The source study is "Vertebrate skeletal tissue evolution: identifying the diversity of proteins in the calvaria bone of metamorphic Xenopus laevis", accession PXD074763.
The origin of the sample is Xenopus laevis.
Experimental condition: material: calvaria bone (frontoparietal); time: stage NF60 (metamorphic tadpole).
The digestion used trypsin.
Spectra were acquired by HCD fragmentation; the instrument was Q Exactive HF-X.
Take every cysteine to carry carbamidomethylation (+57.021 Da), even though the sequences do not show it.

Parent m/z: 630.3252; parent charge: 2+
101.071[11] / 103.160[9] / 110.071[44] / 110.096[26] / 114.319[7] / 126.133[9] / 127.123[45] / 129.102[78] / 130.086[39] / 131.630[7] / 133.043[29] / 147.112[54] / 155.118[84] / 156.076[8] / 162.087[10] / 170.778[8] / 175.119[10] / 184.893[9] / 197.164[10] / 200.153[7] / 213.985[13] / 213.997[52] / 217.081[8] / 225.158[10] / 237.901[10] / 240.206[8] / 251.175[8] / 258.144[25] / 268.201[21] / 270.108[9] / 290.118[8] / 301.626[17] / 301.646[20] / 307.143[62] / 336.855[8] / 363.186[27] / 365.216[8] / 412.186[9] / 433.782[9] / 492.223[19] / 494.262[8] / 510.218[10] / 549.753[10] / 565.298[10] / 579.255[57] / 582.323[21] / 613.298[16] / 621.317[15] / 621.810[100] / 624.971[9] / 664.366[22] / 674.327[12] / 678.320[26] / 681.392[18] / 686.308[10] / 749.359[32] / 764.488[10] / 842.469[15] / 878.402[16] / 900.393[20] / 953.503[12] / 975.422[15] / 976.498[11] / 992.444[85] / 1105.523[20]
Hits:
1. [Delta:H(2)C(2)]-KLNEAVSGQCK (confidence 0.90)
PTMs: an acetaldehyde adduct on the N-terminus | Intensity explained: 67% | Cleavages seen: 9 of 10 | Taxon: Xenopus laevis | Observed mass: 1258.636 Da | Stretches of unproven order: G8-Q9
What each peak is: y(1) +K = 147.112 | y(2) +C = 307.143 | y(4) +GQ = 492.223 | y(5) +S = 579.255 | y(6) +V = 678.320 | y(7) +A = 749.359 | y(8) +E = 878.402 | y(9) +N = 992.444 | y(10) +L = 1105.523 | b(1) +[Delta:H(2)C(2)]-K = 155.118 | b(2) +L = 268.201 | b(5) +NEA = 582.323 | b(6) +V = 681.392 | b(9) +SGQ = 953.503 | y(1)-H2O = 129.102 | y(1)-NH3 = 130.086 | y(2)-NH3 = 290.118 | y(9)-NH3 = 975.422 | b(2)-NH3 = 251.175 | b(3)-NH3 = 365.216 | b(4)-NH3 = 494.262 | b(5)-NH3 = 565.298 | b(6)-NH3 = 664.366 | a(1) = 127.123 | a(2) = 240.206 | precursor-H2O(2+) = 621.317 | precursor-NH3(2+) = 621.810 | int AVS = 258.144 | immonium Q = 101.071 | immonium C(cam) = 133.043